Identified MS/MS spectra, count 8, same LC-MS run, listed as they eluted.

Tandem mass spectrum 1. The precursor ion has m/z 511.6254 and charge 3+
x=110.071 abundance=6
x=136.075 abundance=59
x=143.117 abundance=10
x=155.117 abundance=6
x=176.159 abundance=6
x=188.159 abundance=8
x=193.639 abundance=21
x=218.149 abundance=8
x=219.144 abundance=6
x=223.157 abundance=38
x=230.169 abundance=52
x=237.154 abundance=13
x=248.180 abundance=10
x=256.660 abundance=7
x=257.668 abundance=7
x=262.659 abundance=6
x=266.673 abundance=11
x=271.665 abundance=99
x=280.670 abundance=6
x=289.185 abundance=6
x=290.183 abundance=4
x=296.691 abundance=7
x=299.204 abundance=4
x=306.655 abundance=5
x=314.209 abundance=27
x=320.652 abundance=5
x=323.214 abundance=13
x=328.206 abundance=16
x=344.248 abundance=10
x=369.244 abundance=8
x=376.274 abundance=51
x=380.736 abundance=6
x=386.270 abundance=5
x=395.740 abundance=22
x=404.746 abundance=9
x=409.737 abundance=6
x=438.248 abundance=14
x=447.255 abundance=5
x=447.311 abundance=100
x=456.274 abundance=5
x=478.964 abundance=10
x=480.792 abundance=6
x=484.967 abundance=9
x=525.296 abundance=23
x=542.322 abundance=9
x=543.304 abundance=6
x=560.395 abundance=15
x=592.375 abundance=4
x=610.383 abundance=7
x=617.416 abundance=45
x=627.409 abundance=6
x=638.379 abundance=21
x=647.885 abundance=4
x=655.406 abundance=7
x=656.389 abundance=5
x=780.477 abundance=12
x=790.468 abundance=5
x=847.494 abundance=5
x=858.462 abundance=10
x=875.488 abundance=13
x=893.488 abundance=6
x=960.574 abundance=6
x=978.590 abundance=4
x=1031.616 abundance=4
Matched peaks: 376.274 (y1+), 447.311 (y2+), 560.395 (y3+), 617.416 (y4+), 780.477 (y5+), 386.270 (b1+), 193.639 (b1++), 237.154 (b2++), 320.652 (b3++), 456.274 (b2-NH3+), 542.322 (b3-H3PO4+), 271.665 (b3-H3PO4++), 655.406 (b4-H3PO4+), 328.206 (b4-H3PO4++), 409.737 (b5-H3PO4++), 875.488 (b6-H3PO4+), 438.248 (b6-H3PO4++), 478.964 (precursor-H3PO4+++), 447.255 (int(LYGI)), 136.075 (Y immonium), 230.169 (intact tag)
Peptide candidates:
1. [+229.1629]-RSS[+79.9663]LYGIAK[+229.1629] 98%
Mods: a TMT 6/10/11-plex tag on the N-terminus, phosphorylation on S3 and a TMT 6/10/11-plex tag on K9 | Chemical formula: C60[13C]8H116N15[15N]2O20P | Calculated mass: 1531.8529 Da | Protein match: DENN domain-containing protein 4C (DENND4C, Q5VZ89) | Taxon: Homo sapiens

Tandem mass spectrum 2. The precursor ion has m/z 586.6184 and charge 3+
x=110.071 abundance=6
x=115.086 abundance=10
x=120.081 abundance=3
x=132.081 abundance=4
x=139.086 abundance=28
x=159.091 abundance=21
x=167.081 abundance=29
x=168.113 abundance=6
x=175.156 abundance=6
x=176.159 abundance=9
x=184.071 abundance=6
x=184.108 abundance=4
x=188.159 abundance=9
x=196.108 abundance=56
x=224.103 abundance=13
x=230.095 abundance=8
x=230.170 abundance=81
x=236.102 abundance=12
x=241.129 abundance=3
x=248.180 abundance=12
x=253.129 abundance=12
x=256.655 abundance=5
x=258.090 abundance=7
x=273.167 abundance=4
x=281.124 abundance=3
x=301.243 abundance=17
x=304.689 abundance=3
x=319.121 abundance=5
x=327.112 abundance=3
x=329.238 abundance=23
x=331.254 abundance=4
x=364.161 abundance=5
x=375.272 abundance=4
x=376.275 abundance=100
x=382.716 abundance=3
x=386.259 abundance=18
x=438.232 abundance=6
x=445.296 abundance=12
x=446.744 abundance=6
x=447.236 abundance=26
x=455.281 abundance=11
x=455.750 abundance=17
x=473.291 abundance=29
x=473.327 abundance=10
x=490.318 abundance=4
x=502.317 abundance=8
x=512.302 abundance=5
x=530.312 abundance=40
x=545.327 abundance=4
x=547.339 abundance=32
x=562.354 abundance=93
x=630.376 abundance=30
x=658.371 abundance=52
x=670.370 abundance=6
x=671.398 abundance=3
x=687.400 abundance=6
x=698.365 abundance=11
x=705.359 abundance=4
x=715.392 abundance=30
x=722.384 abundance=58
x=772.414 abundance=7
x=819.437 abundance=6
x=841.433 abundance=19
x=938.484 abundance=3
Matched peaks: 376.275 (y1+), 562.354 (y2+), 722.384 (y3+), 819.437 (y4+), 329.238 (b1+), 386.259 (b2+), 473.291 (b3+), 530.312 (b4+), 658.371 (b5+), 715.392 (b6+), 772.414 (b7+), 545.327 (y2-NH3+), 273.167 (y2-NH3++), 705.359 (y3-NH3+), 455.281 (b3-H2O+), 512.302 (b4-H2O+), 698.365 (b6-NH3+), 841.433 (b8-H3PO4+), 938.484 (b9-H3PO4+), 301.243 (a1+), 445.296 (a3+), 502.317 (a4+), 630.376 (a5+), 687.400 (a6+), 230.095 (int(PC[+57.0215]-CO)), 258.090 (int(PC[+57.0215])), 159.091 (W immonium), 230.170 (intact tag)
Peptide candidates:
1. [+229.1629]-VGSGQGGS[+79.9663]PC[+57.0215]WK[+229.1629] 99%
Mods: a TMT 6/10/11-plex tag on the N-terminus, phosphorylation on S8, carbamidomethylation on C10 and a TMT 6/10/11-plex tag on K12 | Chemical formula: C67[13C]8H119N18[15N]2O24PS | Calculated mass: 1756.8374 Da | Protein match: Histone-lysine N-methyltransferase 2B (KMT2B, Q9UMN6) | Taxon: Homo sapiens

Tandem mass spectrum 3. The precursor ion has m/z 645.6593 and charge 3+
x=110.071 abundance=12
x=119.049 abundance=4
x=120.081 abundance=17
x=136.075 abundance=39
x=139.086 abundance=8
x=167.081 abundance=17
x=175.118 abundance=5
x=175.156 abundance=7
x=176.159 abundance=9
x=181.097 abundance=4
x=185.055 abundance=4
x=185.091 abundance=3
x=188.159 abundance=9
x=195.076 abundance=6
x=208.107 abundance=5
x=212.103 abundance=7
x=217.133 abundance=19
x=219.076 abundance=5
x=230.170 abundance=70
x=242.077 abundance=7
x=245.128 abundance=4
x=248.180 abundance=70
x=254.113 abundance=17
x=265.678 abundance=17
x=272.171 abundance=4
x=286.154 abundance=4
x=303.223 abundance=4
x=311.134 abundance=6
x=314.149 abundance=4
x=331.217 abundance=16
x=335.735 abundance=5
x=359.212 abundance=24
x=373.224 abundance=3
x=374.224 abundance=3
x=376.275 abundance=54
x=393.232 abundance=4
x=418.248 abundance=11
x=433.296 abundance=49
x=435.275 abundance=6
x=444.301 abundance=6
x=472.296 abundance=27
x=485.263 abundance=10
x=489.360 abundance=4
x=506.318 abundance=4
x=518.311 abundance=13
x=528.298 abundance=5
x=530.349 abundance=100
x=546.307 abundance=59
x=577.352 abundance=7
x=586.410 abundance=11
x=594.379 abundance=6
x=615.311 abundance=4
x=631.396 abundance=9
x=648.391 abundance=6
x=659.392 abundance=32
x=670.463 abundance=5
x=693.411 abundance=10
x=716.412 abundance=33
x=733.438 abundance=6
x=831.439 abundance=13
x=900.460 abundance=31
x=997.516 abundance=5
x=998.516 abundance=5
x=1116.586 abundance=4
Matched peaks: 376.275 (y1+), 433.296 (y2+), 530.349 (y3+), 265.678 (y3++), 693.411 (y4+), 331.217 (b1+), 418.248 (b2+), 546.307 (b3+), 659.392 (b4+), 716.412 (b5+), 831.439 (b6+), 528.298 (b3-H2O+), 900.460 (b7-H3PO4+), 997.516 (b8-H3PO4+), 303.223 (a1+), 518.311 (a3+), 631.396 (a4+), 217.133 (int(PF-CO)), 245.128 (int(PF)), 120.081 (F immonium), 136.075 (Y immonium), 230.170 (intact tag), 998.516 (b8-H3PO4+ iso1)
Peptide candidates:
1. [+229.1629]-TSQLGDS[+79.9663]PFYPGK[+229.1629] 99%
Mods: a TMT 6/10/11-plex tag on the N-terminus, phosphorylation on S7 and a TMT 6/10/11-plex tag on K13 | Chemical formula: C79[13C]8H134N17[15N]2O28P | Calculated mass: 1933.9592 Da | Protein match: Nuclear pore complex protein Nup153 (NUP153, P49790) | Taxon: Homo sapiens

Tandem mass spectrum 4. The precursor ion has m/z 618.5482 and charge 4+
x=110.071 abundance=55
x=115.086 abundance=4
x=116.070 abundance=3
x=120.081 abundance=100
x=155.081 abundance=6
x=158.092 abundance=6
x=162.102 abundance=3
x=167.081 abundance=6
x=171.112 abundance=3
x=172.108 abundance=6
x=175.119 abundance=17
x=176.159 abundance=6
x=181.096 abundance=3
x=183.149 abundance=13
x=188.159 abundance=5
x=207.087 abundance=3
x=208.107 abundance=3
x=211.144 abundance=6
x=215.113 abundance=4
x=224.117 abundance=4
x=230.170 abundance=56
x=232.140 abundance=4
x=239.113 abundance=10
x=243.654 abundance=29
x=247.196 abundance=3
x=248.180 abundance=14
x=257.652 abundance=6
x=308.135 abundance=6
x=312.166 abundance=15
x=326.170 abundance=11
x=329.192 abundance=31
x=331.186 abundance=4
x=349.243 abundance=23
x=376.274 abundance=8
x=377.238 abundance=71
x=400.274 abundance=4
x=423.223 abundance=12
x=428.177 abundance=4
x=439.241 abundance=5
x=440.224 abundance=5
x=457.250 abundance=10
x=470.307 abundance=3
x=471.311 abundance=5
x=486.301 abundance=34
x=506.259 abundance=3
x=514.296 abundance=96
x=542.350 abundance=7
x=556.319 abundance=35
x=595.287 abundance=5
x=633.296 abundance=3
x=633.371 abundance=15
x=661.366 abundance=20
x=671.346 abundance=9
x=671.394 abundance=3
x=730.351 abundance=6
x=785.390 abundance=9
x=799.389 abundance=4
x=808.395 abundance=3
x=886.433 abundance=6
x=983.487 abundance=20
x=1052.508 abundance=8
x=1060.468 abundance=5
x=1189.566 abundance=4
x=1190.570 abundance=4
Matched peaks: 175.119 (y1+), 232.140 (y2+), 329.192 (y3+), 457.250 (y4+), 556.319 (y5+), 671.346 (y6+), 785.390 (y7+), 886.433 (y8+), 983.487 (y9+), 377.238 (b1+), 514.296 (b2+), 257.652 (b2++), 661.366 (b3+), 331.186 (b3++), 158.092 (y1-NH3+), 215.113 (y2-NH3+), 312.166 (y3-NH3+), 439.241 (y4-H2O+), 440.224 (y4-NH3+), 1052.508 (y10-H3PO4+), 1189.566 (y11-H3PO4+), 595.287 (y11-H3PO4++), 808.395 (y15-H3PO4++), 349.243 (a1+), 486.301 (a2+), 633.371 (a3+), 155.081 (int(PG)), 183.149 (int(PL-CO)), 211.144 (int(PL)), 239.113 (int(TH)), 326.170 (int(PLD)), 423.223 (int(PPLD)), 428.177 (int(PTND)), 110.071 (H immonium), 120.081 (F immonium), 230.170 (intact tag), 1190.570 (y11-H3PO4+ iso1)
Peptide candidates:
1. [+229.1629]-FHFPPLDTHS[+79.9663]PTNDVQPGR 99%
Mods: a TMT 6/10/11-plex tag on the N-terminus and phosphorylation on S10 | Chemical formula: C105[13C]4H161N29[15N]O34P | Calculated mass: 2470.1634 Da | Protein match: ETS translocation variant 3 (ETV3, P41162) | Taxon: Homo sapiens

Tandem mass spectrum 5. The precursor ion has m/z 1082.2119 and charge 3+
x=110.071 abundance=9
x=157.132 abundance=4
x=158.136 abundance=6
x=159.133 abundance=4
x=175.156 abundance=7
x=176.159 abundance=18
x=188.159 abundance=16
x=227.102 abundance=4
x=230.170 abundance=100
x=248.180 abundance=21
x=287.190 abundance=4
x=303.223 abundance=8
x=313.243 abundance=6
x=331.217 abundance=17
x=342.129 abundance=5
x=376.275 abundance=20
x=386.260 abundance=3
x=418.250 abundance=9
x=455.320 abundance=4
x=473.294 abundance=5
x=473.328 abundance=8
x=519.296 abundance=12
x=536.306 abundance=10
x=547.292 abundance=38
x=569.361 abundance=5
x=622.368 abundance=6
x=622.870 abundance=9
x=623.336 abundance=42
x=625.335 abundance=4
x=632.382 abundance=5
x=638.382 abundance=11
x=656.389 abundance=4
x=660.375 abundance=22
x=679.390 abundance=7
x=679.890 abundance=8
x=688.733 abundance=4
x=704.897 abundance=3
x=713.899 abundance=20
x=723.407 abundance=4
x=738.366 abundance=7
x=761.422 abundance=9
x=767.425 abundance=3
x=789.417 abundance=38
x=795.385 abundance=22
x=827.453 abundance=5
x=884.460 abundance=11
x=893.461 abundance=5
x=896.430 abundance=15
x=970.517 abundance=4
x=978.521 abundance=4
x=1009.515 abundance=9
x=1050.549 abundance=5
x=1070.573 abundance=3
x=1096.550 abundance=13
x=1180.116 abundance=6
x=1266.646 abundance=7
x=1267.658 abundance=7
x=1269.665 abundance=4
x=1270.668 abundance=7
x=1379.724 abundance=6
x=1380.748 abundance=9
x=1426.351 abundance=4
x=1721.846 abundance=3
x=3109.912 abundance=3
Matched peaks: 376.275 (y1+), 536.306 (y2+), 623.336 (y3+), 738.366 (y4+), 795.385 (y5+), 896.430 (y6+), 1009.515 (y7+), 1096.550 (y8+), 1266.646 (y10+), 331.217 (b1+), 418.250 (b2+), 547.292 (b3+), 660.375 (b4+), 789.417 (b5+), 622.368 (b7++), 679.390 (b8++), 713.899 (b9-H3PO4++), 884.460 (b12-H3PO4++), 303.223 (a1+), 519.296 (a3+), 632.382 (a4+), 761.422 (a5+), 227.102 (int(EP)), 342.129 (int(PED)), 455.320 (int(PK[+229.1629])), 569.361 (int(PK[+229.1629]N)), 230.170 (intact tag), 679.890 (b8++ iso1), 1267.658 (y10+ iso1)
Peptide candidates:
1. [+229.1629]-TSEIEPK[+229.1629]NS[+79.9663]PEDLGLSLTGDSC[+57.0215]K[+229.1629] 99%
Mods: a TMT 6/10/11-plex tag on the N-terminus, a TMT 6/10/11-plex tag on K7, phosphorylation on S9, carbamidomethylation on C22 and a TMT 6/10/11-plex tag on K23 | Chemical formula: C126[13C]12H230N30[15N]3O51PS | Calculated mass: 3243.6190 Da | Protein match: TP53-binding protein 1 (TP53BP1, Q12888) | Taxon: Homo sapiens

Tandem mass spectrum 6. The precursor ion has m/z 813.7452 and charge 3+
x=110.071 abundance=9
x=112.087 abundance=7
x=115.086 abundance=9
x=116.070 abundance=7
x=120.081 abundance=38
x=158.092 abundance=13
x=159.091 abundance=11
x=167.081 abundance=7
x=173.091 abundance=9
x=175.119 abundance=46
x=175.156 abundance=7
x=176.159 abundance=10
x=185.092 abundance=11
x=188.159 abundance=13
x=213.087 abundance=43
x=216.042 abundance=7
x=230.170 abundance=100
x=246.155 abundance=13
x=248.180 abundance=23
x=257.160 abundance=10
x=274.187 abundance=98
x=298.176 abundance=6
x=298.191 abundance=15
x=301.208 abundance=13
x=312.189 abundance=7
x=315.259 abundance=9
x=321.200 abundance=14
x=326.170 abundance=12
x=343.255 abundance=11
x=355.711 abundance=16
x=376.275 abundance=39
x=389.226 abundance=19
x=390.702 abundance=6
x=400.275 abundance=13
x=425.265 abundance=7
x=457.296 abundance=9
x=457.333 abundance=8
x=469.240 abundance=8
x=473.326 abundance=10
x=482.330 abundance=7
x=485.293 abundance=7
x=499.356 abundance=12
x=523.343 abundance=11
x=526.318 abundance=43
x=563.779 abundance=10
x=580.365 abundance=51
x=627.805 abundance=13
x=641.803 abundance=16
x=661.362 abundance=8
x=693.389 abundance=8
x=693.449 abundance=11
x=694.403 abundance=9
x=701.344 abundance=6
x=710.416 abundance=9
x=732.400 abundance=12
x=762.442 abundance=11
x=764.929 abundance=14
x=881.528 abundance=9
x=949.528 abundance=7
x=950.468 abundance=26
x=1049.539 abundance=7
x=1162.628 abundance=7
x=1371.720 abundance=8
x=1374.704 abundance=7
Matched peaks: 175.119 (y1+), 274.187 (y2+), 661.362 (y6+), 732.400 (y7+), 950.468 (y9+), 1049.539 (y10+), 1162.628 (y11+), 1374.704 (y13+), 301.208 (b1+), 400.275 (b2+), 457.296 (b3+), 158.092 (y1-NH3+), 257.160 (y2-NH3+), 526.318 (b4-H3PO4+), 694.403 (b6-H3PO4+), 326.170 (int(PDL)), 112.087 (R-NH3 immonium), 230.170 (intact tag)
Peptide candidates:
1. [+229.1629]-AVGS[+79.9663]PATATPDLVSMATTQGVR 98%
Mods: a TMT 6/10/11-plex tag on the N-terminus and phosphorylation on S4 | Chemical formula: C97[13C]4H173N27[15N]O37PS | Calculated mass: 2438.2079 Da | Protein match: E1A-binding protein p400 (EP400, Q96L91) | Taxon: Homo sapiens

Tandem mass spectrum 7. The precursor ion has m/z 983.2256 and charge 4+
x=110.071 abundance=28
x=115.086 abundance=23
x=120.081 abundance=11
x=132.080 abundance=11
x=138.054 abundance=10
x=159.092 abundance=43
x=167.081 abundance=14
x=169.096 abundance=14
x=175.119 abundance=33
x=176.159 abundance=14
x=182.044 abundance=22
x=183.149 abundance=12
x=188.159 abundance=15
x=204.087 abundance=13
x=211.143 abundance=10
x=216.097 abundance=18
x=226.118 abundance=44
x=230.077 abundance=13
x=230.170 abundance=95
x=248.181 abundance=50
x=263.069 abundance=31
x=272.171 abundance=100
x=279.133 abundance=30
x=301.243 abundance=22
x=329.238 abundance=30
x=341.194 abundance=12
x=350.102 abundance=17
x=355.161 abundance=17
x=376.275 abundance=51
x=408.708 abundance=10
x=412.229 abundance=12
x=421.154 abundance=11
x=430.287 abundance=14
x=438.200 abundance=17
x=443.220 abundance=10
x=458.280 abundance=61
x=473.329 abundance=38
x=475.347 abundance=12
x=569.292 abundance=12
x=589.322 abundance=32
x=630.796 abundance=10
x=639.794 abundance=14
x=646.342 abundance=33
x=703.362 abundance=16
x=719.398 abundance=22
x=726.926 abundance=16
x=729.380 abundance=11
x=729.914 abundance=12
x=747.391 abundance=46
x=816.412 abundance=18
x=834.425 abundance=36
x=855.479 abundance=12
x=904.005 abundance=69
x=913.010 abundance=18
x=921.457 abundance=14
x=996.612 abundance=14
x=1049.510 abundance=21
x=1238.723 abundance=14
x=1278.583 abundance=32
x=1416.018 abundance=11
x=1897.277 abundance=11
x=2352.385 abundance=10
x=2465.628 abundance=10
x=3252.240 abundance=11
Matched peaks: 175.119 (y1+), 272.171 (y2+), 329.238 (b1+), 458.280 (b2+), 589.322 (b3+), 646.342 (b4+), 747.391 (b5+), 834.425 (b6+), 921.457 (b7+), 1049.510 (b8+), 1278.583 (b10+), 341.194 (y3-H3PO4+), 421.154 (y3-H2O+), 412.229 (y4-H3PO4+), 996.612 (y7-H3PO4+), 1238.723 (y9-H3PO4+), 726.926 (y11-H3PO4++), 855.479 (y13-H3PO4++), 904.005 (y14-H3PO4++), 729.380 (b5-H2O+), 816.412 (b6-H2O+), 301.243 (a1+), 430.287 (a2+), 719.398 (a5+), 183.149 (int(IP-CO)), 211.143 (int(IP)), 216.097 (int(SQ)), 226.118 (int(PQ)), 230.077 (int(ND)), 263.069 (int(DM[+15.9949])), 350.102 (int(DM[+15.9949]S)), 355.161 (int(PQE)), 569.292 (int(PQETL)), 159.092 (W immonium), 230.170 (intact tag)
Peptide candidates:
1. [+229.1629]-VEMGTSSQNDVDM[+15.9949]SWIPQETLNQINK[+229.1629]AS[+79.9663]PR 99%
Mods: a TMT 6/10/11-plex tag on the N-terminus, oxidation on M13, a TMT 6/10/11-plex tag on K26 and phosphorylation on S28 | Chemical formula: C157[13C]8H268N43[15N]2O59PS2 | Calculated mass: 3928.8742 Da | Protein match: Translocon-associated protein subunit alpha (SSR1, P43307) | Taxon: Homo sapiens

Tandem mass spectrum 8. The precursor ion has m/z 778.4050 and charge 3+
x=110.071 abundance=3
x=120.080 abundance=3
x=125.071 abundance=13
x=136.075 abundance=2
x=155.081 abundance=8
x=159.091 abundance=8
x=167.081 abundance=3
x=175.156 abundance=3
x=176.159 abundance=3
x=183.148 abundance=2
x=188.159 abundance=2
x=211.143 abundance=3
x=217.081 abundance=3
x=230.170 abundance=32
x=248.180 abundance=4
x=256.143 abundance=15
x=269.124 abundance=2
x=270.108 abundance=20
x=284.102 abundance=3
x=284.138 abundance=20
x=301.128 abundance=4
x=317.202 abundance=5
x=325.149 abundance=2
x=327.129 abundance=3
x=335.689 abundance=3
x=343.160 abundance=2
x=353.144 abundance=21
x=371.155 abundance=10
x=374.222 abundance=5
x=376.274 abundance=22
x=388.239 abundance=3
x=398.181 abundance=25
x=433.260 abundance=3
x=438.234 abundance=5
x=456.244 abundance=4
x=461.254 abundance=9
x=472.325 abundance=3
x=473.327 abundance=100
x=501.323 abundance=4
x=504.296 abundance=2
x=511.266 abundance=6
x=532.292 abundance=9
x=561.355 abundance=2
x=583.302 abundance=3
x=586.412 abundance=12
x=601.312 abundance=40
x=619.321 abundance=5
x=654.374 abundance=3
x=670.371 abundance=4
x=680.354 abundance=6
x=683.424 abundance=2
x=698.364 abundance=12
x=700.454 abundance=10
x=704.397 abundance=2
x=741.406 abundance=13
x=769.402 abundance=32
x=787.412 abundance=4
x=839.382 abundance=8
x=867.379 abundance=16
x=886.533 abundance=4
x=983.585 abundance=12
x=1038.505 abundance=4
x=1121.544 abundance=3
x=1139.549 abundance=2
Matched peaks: 376.274 (y1+), 473.327 (y2+), 586.412 (y3+), 700.454 (y4+), 886.533 (y5+), 983.585 (y6+), 317.202 (b1+), 374.222 (b2+), 461.254 (b3+), 532.292 (b4+), 867.379 (b7+), 683.424 (y4-NH3+), 601.312 (b5-H3PO4+), 698.364 (b6-H3PO4+), 769.402 (b7-H3PO4+), 1038.505 (b10-H3PO4+), 1139.549 (b11-H3PO4+), 433.260 (a3+), 504.296 (a4+), 839.382 (a7+), 155.081 (int(PG)), 183.148 (int(LP-CO)), 211.143 (int(LP)), 217.081 (int(DT)), 256.143 (int(PW-CO)), 270.108 (int(PGD)), 284.138 (int(PW)), 301.128 (int(WN)), 371.155 (int(PGDT)), 398.181 (int(PWN)), 511.266 (int(LPWN)), 159.091 (W immonium), 230.170 (intact tag)
Peptide candidates:
1. [+229.1629]-SGSAS[+79.9663]PAPGDTLPWNLPK[+229.1629] 95%
2. [+229.1629]-SGSASPAPGDT[+79.9663]LPWNLPK[+229.1629] 5%
The site of the modification is ambiguous.
Mods: a TMT 6/10/11-plex tag on the N-terminus, phosphorylation on S5 and a TMT 6/10/11-plex tag on K18 | Chemical formula: C96[13C]8H164N23[15N]2O33P | Calculated mass: 2332.1870 Da | Protein match: Isoform 6 of Dystonin (DST, Q03001-11) | Taxon: Homo sapiens

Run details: In terms of species, the sample is from Homo sapiens. Recorded for this sample: strain: KKU-213; material: biliary tract cancer cells; extract: IMAC phosphopeptide enrichment. Proteolysis was carried out with trypsin. Analysis was carried out on Q Exactive.